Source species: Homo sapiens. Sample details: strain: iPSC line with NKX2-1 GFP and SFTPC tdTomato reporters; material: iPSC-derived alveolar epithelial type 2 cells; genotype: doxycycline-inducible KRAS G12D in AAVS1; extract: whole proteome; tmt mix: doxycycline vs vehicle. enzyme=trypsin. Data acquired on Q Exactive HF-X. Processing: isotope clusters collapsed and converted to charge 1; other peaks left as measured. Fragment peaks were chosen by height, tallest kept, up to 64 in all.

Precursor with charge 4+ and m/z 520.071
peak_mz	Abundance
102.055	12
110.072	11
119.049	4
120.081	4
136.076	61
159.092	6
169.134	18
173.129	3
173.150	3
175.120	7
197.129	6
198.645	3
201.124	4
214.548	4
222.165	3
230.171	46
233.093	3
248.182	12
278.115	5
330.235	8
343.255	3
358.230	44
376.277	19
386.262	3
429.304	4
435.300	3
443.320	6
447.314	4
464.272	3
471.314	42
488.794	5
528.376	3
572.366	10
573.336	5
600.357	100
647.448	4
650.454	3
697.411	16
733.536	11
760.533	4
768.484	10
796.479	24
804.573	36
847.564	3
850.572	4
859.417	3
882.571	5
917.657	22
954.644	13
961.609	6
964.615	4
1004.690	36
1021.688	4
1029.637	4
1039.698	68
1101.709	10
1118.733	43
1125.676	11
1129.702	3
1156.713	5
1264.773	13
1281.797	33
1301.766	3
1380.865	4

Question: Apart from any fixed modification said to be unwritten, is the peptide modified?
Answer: Yes. The peptide carries the following: a TMT 6/10/11-plex tag on the N-terminus, a TMT 6/10/11-plex tag on K11 and a TMT 6/10/11-plex tag on K12.

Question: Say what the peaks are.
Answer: 376.277 is y1, 733.536 is y2, 804.573 is y3, 917.657 is y4, 1004.690 is y5, 1118.733 is y6, 1281.797 is y7, 1380.865 is y8, 358.230 is b1, 471.314 is b2, 600.357 is b3, 697.411 is b4, 796.479 is b5, 1101.709 is y6-NH3, 1264.773 is y7-NH3, 330.235 is a1, 443.320 is a2, 572.366 is a3, 768.484 is a5, 169.134 is int(PV-CO), 173.129 is int(SL-CO), 197.129 is int(PV), 201.124 is int(SL), 278.115 is int(YN), 429.304 is int(AK[TMT6plex]), 102.055 is immonium E, 136.076 is immonium Y, 230.171 is tag ion

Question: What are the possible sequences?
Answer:
1. [TMT6plex]-QLEPVYNSLAK[TMT6plex]K[TMT6plex] (0.99)